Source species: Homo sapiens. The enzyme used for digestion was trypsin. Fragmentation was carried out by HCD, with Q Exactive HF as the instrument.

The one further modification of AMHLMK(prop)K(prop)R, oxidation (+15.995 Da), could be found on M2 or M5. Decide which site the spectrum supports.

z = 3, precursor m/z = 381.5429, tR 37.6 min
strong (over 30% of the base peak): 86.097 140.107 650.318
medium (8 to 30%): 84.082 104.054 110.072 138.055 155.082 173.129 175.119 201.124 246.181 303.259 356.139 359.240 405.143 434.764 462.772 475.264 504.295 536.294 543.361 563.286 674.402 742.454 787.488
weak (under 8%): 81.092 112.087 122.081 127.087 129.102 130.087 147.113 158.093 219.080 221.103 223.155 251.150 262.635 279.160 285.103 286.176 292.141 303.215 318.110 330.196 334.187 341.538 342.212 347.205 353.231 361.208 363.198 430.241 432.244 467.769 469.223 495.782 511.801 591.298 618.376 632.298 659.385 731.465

AM(ox)HLMK(prop)K(prop)R, with M2 as the site. It is M2, and not M5, that fits b3 at 356.139, y4 at 674.402 and y5 at 787.488.

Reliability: highly likely
Marked peaks: 86.097 imm. L/I | 104.054 imm. M | 110.072 imm. H | 112.087 imm. R-NH3 | 155.082 b2-CH4SO | 158.093 y1-NH3 | 175.119 y1 | 219.080 b2 | 292.141 b3-CH4SO | 342.212 y2-NH3 | 356.139 b3 | 359.240 y2 | 462.772 y6 2+ | 469.223 b4 | 504.295 y7-CH4SO 2+ | 536.294 y7 2+ | 543.361 y3 | 674.402 y4 | 787.488 y5